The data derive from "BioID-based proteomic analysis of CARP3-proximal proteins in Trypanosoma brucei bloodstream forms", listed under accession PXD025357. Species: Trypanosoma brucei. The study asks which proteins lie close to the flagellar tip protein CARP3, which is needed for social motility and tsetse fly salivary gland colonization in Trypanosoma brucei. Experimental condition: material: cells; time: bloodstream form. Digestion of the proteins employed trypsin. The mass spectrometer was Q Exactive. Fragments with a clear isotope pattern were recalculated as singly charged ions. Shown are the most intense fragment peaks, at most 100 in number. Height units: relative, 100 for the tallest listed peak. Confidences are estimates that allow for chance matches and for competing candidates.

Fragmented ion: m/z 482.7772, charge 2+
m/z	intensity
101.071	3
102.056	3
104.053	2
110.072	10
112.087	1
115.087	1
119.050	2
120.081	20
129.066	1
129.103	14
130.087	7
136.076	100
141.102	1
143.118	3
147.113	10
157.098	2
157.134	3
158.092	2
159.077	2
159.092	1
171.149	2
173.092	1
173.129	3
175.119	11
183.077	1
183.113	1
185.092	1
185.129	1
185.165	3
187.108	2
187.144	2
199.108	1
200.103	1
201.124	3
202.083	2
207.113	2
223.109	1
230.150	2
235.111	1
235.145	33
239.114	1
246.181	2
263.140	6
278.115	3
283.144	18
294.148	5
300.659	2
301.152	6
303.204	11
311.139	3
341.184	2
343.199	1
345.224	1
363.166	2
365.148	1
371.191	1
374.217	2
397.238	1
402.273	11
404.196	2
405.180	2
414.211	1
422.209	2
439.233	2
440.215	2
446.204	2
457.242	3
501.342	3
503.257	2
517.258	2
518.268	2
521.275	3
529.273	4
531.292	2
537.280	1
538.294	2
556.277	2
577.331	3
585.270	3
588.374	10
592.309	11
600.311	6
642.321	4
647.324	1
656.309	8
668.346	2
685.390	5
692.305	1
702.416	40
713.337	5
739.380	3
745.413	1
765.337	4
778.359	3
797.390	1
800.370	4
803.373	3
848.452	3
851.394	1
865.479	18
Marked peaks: [(147.113, "y1"), (246.181, "y2"), (303.204, "y3"), (402.273, "y4"), (501.342, "y5"), (588.374, "y6"), (702.416, "y7"), (865.479, "y8"), (263.140, "b2"), (129.103, "y1-H2O"), (130.087, "y1-NH3"), (685.390, "y7-NH3"), (343.199, "y7-NH3^2+"), (848.452, "y8-NH3"), (446.204, "b4-H2O"), (235.145, "a2"), (157.098, "VG internal"), (187.108, "SV internal"), (202.083, "NS internal"), (278.115, "YN internal"), (301.152, "NSV internal"), (365.148, "YNS internal"), (136.076, "imm Y")]
Best candidate: VYNSVVGVK (almost certain, 99%)
Mods: none; Chemical formula: C44H73N11O13; Calculated mass: 963.5389 Da; Cleavages seen: 8 of 8; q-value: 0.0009; Source protein: Autophagocytosis associated protein, putative (25N14.320, Q586I8); Taxon: Trypanosoma brucei; Measured neutral mass: 963.540 Da; Stretches of unproven order: none